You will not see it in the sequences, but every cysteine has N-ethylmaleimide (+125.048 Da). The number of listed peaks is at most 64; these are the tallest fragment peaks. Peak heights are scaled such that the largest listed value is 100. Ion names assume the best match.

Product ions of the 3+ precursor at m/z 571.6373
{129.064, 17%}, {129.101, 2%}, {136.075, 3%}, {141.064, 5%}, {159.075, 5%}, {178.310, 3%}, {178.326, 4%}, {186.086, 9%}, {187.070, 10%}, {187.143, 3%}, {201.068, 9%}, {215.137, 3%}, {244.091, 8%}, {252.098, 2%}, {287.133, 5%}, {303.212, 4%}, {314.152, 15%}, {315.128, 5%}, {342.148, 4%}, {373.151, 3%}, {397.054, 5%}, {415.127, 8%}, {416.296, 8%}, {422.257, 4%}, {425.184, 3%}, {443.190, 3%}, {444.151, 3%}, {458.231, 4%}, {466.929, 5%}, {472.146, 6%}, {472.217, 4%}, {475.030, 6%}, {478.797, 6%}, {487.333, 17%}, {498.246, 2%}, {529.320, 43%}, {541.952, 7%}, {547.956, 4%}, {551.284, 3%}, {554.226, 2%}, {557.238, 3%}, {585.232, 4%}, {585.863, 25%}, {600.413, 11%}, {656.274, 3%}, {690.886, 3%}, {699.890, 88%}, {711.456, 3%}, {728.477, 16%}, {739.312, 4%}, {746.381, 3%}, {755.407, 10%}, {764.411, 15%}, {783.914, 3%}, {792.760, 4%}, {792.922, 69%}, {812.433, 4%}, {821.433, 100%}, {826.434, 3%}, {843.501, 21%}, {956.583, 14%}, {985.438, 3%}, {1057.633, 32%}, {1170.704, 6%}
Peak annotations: y(2) +RK 303.212, y(3) +L 416.296, y(4) +A 487.333, y(5) +L 600.413, y(6) +Q 728.477, y(7) +D 843.501, y(7)++ 422.257, y(8) +L 956.583, y(8)++ 478.797, y(9) +T 1057.633, y(9)++ 529.320, y(10) +I 1170.704, y(10)++ 585.863, y(11)++ +C 699.890, y(12)++ +E 764.411, y(13)++ +G 792.922, y(14)++ +G 821.433, y(14)+++ 547.956, b(2) +AG 129.064, b(3) +G 186.086, b(4) +E 315.128, b(6) +CI 656.274, b(9) +TLD 985.438, y(1)-H2O 129.101, y(6)-NH3 711.456, y(11)-H2O++ 690.886, y(12)-H2O++ 755.407, y(14)-H2O++ 812.433, b(7)-H2O 739.312, a(4) 287.133, int(GE-CO) 159.075, int(GE) 187.070, int(IT-CO) 187.143, int(IT) 215.137, int(DQ) 244.091, int(CI-CO) 314.152, int(CI) 342.148, int(GEC) 415.127, int(GGEC) 472.146
Possible sequences:
  AGGECITLDQLALRK: 99%
Modified residues: only the fixed ones
Formula: C73H125N21O24S
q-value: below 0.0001
Observed mass: 1711.890 Da
Stretches of unproven order: R14-K15

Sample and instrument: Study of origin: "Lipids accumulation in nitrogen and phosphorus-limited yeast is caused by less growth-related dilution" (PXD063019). The study covers Yarrowia lipolytica and Rhodotorula toruloides. Sample conditions: strain: IFO0880; material: cells; method: label-free data-dependent acquisition, Orbitrap Fusion Lumos. The digest was prepared with trypsin. Precursor fragmentation: HCD.